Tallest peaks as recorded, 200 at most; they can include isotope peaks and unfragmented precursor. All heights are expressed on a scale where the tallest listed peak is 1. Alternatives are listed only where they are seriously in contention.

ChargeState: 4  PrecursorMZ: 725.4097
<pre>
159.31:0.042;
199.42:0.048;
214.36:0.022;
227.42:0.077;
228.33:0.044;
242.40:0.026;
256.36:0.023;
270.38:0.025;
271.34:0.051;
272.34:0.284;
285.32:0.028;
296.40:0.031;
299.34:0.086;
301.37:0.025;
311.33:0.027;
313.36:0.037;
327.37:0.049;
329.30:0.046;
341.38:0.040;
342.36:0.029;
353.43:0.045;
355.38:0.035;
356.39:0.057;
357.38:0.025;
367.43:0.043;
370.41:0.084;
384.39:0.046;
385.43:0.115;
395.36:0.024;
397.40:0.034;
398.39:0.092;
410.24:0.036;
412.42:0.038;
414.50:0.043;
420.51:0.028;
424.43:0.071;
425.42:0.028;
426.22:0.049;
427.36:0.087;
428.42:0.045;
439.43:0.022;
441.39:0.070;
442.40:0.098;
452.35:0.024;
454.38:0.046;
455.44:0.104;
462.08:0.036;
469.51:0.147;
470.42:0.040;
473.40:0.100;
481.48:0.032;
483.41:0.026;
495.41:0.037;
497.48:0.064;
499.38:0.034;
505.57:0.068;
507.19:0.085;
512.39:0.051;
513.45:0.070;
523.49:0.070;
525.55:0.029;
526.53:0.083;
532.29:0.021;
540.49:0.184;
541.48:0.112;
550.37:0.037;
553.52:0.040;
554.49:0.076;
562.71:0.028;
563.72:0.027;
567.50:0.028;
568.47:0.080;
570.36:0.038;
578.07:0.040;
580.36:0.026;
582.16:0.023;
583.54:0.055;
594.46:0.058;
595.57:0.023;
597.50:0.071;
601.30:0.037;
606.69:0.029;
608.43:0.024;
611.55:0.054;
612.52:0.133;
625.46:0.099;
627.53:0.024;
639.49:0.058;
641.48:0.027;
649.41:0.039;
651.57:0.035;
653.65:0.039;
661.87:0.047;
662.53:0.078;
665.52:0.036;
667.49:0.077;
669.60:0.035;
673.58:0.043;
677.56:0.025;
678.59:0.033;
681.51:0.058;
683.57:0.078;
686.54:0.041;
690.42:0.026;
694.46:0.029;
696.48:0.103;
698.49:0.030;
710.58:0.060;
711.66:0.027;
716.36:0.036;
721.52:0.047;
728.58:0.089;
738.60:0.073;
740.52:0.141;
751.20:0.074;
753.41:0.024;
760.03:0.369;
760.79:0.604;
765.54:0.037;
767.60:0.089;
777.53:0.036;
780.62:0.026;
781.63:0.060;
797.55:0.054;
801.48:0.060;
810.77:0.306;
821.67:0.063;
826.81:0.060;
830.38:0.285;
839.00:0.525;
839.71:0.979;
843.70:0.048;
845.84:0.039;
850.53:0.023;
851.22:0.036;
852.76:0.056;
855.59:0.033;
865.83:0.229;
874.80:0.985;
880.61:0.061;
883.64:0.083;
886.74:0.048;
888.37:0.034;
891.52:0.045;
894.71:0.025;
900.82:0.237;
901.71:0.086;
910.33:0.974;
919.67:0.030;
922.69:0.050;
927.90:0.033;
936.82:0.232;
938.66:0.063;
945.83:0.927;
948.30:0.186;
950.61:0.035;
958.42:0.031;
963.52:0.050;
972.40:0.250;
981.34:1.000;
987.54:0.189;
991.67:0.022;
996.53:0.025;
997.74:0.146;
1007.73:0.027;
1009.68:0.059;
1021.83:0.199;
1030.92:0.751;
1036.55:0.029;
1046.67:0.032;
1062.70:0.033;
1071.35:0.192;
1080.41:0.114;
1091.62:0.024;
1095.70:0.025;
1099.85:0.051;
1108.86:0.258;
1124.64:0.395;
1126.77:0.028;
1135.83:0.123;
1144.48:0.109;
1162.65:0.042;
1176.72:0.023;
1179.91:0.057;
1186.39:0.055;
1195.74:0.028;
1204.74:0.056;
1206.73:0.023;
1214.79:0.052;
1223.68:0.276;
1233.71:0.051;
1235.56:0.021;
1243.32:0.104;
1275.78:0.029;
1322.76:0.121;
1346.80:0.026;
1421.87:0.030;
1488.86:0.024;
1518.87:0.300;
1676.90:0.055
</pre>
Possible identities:
1. SAILGVAAGVVAAAAGTPVVVHSGDRVPTQK	0.99
Molecular formula: C127H216N38O39 | Calculated mass: 2897.6087 Da | Precursor error: +0.3 ppm | Matched intensity: 44% | Bond coverage: 21 of 30 | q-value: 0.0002
Fragment matches: y4 at 473.40, y6 at 728.58, y9 at 987.54, y10 at 1124.64, y11 at 1223.68, y12 at 1322.76, y13 at 1421.87, y14 at 1518.87, y14^2 at 760.03, y15^2 at 810.77, y16 at 1676.90, y17^2 at 874.80, y18^2 at 910.33, y19^2 at 945.83, y20^2 at 981.34, y21^2 at 1030.92, y22^2 at 1080.41, y23^2 at 1108.86, y24^2 at 1144.48, b3 at 272.34, b4 at 385.43, b5 at 442.40, b9 at 740.52, b11 at 938.66, b12 at 1009.68, y21-H2O^2 at 1021.83, y22-H2O^2 at 1071.35, b7-H2O at 594.46, b13-H2O at 1062.70, b7 or y11^2 at 612.52, b7-H2O isotope at 595.57

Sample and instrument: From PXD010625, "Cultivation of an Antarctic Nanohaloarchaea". The sample: run type: fraction series; organism: Candidatus Nanohaloarchaeum antarcticus with Halorubrum lacusprofundi (enrichment co-culture); material: cells (whole cell protein extract); extract: SDS-PAGE gel slice, in-gel trypsin digest; fraction: gel slice below 52 kDa. Digestion was done with trypsin. The data come from Orbitrap Fusion Lumos. Low-resolution MS/MS; allow 0.5 m/z on fragment masses.